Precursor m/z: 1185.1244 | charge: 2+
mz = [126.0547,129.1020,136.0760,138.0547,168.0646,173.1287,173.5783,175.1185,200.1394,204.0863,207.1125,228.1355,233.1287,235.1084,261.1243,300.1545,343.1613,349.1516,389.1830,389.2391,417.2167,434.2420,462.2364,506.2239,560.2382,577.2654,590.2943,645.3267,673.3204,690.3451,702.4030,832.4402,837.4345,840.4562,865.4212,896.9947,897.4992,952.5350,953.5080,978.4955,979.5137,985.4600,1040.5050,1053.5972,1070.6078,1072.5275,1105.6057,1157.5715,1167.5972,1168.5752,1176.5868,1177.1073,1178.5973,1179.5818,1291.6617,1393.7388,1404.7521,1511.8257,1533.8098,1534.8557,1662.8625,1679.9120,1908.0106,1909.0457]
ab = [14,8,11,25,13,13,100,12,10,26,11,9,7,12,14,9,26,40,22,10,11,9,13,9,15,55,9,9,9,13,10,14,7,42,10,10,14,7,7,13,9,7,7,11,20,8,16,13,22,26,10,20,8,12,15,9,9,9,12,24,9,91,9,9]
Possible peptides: {"AYNIDIPATQQTTHIEALLEK": "99%"}
Mods: none
Formula: C105H169N27O35
Theoretical neutral mass: 2368.2274 Da
Explained intensity: 43%
Backbone bonds with an ion: 10 of 20
Species: Mus musculus
Residues whose order the peaks leave open: A1-Y2, P7-A8, T9-T12, H14-I15, E16-L18, L19-K21
Assigned peaks: [(129.1020, "y_1-H2O"), (136.0760, "Y immonium"), (207.1125, "a_2"), (235.1084, "b_2"), (343.1613, "int NID"), (349.1516, "b_3"), (389.2391, "y_3"), (434.2420, "a_4"), (462.2364, "b_4"), (506.2239, "int YNID"), (560.2382, "b_5-NH3"), (577.2654, "b_5"), (673.3204, "b_6-NH3"), (690.3451, "b_6"), (702.4030, "y_6"), (840.4562, "y_15++"), (896.9947, "y_16++"), (897.4992, "y_16++ isotope"), (952.5350, "y_8"), (1053.5972, "y_9"), (1393.7388, "y_12-NH3"), (1511.8257, "y_13"), (1662.8625, "y_15-NH3"), (1679.9120, "y_15"), (1908.0106, "y_17")]

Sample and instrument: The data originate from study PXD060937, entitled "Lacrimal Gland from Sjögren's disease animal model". Derived from Mus musculus. Digestion enzyme: trypsin. Instrument used: Orbitrap Fusion ETD. Fragmentation used: HCD.